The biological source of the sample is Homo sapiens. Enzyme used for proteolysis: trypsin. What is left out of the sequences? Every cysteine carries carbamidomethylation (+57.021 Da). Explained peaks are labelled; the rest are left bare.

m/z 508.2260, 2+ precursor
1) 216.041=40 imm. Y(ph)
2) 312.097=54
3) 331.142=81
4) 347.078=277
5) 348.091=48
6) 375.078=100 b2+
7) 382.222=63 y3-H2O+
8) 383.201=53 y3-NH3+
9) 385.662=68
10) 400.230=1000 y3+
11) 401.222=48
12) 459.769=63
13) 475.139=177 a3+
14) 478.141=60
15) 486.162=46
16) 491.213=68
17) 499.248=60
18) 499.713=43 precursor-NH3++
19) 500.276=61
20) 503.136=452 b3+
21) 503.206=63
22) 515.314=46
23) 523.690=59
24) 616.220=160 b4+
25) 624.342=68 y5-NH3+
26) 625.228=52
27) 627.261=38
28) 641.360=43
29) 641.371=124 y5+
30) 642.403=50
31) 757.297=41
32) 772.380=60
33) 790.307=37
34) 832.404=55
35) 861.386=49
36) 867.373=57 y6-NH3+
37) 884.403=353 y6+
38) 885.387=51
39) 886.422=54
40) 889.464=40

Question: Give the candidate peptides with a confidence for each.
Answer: MY[Phospho]QIPQR, very strong, 99%

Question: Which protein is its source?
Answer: Isoform 3 of Kinesin-like protein KIF1B (KIF1B, O60333-3), residues 714 to 720.